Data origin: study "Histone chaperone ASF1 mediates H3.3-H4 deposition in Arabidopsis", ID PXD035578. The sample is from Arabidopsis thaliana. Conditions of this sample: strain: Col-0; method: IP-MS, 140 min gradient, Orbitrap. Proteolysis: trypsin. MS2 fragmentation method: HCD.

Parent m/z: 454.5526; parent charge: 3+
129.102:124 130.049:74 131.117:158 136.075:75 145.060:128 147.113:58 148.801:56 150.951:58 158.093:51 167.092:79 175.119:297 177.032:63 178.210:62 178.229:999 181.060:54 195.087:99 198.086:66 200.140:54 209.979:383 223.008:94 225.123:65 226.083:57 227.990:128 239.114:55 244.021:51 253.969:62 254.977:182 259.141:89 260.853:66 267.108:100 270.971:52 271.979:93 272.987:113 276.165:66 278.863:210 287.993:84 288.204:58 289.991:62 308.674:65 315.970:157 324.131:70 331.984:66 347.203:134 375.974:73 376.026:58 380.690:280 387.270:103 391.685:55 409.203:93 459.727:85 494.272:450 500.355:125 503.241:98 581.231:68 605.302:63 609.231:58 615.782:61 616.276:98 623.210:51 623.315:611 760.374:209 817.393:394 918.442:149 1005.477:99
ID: IQDSTGHEFATR, probability 0.99
PTMs: none
Calculated monoisotopic mass: 1360.6371 Da
Precursor mass error: -0.9 ppm
Bonds covered: 9 of 11
Residues the ladder does not order: I1-D3
Identified fragments: y5 at 623.315, y4 at 494.272, y7 at 817.393, y1 at 175.119, y6²⁺ at 380.690, y6 at 760.374, y8 at 918.442, y3 at 347.203, HE internal at 267.108, GH internal at 195.087, y9 at 1005.477, y11-NH3²⁺ at 616.276, y9²⁺ at 503.241, y7²⁺ at 409.203, y2-NH3 at 259.141, y8²⁺ at 459.727, GH-CO internal at 167.092, GHE internal at 324.131, y2 at 276.165, b2-NH3 at 225.123, y5-H2O at 605.302, y11-H2O²⁺ at 615.782, HE-CO internal at 239.114, y1-NH3 at 158.093